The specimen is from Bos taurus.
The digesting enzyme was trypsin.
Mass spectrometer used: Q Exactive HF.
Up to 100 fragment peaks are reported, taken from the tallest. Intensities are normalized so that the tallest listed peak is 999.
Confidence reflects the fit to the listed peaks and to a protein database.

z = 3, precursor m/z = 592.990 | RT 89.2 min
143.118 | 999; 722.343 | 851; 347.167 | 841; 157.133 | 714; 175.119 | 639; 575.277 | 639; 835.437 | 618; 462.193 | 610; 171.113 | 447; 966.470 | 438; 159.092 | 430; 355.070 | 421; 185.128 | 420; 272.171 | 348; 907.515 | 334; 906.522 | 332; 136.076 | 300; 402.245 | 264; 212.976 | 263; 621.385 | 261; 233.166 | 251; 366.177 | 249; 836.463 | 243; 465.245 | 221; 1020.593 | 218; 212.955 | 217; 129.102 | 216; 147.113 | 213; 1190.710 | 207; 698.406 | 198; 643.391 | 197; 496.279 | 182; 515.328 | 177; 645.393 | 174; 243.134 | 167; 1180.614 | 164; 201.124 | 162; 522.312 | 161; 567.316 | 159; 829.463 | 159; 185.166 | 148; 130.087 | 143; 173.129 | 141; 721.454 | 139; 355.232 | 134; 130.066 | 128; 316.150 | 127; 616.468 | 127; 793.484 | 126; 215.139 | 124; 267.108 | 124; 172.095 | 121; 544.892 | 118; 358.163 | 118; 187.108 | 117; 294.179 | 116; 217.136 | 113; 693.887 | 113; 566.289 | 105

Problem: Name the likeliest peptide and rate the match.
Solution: AILGLETIMLFIDGDR - 99%

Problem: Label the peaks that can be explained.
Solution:
157.133	a2
175.119	y1
185.128	b2
347.167	y3
355.232	b4
462.193	y4
575.277	y5
698.406	b7
722.343	y6
793.484	b8-H2O
835.437	y7
966.470	y8
1180.614	y10

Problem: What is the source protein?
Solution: Xaa-Pro aminopeptidase 1 (XPNPEP1, Q1JPJ2), residues 226 to 241.

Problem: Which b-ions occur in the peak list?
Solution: b2, b4 and b7.

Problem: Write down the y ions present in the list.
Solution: y1, y3, y4, y5, y6, y7, y8 and y10.